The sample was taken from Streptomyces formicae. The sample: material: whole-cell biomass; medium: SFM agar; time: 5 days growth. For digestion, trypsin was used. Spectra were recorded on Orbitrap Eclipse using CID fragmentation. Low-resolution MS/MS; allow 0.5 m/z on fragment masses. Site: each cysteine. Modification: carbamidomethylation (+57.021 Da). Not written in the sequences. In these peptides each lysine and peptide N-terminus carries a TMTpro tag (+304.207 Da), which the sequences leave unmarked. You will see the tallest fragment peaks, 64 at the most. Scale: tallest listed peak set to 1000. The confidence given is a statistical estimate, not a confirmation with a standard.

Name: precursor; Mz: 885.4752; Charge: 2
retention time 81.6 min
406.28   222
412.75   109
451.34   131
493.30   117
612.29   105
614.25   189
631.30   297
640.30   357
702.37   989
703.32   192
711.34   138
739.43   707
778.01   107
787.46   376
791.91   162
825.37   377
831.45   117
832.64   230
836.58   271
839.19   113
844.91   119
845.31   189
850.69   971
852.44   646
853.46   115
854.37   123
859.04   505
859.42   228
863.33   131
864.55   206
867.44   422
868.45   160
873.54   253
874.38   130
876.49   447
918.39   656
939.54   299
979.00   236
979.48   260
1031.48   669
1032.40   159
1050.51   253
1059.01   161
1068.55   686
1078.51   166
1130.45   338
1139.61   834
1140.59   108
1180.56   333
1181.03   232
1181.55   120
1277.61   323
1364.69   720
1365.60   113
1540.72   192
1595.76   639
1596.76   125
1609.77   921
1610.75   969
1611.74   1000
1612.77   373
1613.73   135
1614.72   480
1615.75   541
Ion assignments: 702.37 (y6); 1139.61 (b8); 1364.69 (y12); 739.43 (b4); 1068.55 (b7); 1031.48 (y9); 918.39 (y8); 852.44 (b5); 1595.76 (b12); 876.49 (precursor-H2O++); 640.30 (b3); 1130.45 (y10); 1277.61 (y11); 939.54 (b6); 631.30 (y5); 1050.51 (b7-H2O); 406.28 (b1); 703.32 (y6 13C); 614.25 (y5-NH3); 1032.40 (y9 13C); 711.34 (a4); 1596.76 (b12 13C); 831.45 (y7); 493.30 (b2); 853.46 (b5 13C); 1365.60 (y12 13C); 1140.59 (b8 13C); 612.29 (a3)
Hits: {"TSFVISEAPLMDR": "99%"}
Elemental formula: C72[13C]7H129N17[15N]2O24S | Theoretical neutral mass: 1768.9354 Da | Error: +0.2 ppm | Matched intensity: 48% | Bond coverage: 9 of 12 | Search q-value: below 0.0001 | From protein: HigA protein (Antitoxin to HigB) (KY5_4548c, A0A291QDH5)